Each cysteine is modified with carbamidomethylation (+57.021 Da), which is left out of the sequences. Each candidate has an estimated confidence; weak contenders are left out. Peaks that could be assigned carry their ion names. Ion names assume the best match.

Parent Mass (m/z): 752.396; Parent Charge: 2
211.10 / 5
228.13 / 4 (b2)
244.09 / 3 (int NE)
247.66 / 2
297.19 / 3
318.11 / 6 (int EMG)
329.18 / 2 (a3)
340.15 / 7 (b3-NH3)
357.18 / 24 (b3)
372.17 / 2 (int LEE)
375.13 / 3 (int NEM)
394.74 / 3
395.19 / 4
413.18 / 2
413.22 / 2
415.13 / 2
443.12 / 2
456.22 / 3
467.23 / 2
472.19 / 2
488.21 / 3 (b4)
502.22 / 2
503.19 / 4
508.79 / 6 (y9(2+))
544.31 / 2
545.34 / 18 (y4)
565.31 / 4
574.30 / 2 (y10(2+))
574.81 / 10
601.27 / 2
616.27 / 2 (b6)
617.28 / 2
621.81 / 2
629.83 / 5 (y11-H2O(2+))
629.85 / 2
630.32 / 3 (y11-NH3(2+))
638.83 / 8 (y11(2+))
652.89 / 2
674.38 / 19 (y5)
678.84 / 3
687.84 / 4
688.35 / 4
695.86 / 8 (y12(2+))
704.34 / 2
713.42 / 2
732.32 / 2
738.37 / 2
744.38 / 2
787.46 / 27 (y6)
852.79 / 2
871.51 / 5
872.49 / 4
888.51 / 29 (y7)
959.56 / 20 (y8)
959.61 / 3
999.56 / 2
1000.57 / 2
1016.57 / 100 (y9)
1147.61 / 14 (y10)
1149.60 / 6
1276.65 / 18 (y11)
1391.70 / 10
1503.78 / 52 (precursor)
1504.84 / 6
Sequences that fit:
1) LNEMGATLEELKR (confidence 99%)
Modified residues: none
Chemical formula: C63H110N18O22S
Monoisotopic mass: 1502.7763 Da
Intensity explained: 76%
Bond coverage: 9 of 12
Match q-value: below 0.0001
Protein match: C1q domain-containing protein (A0A8C7TEW2)
Position in protein: 27-39
Precursor neutral mass: 1502.777 Da

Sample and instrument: Digested with trypsin. Spectra from timsTOF Pro.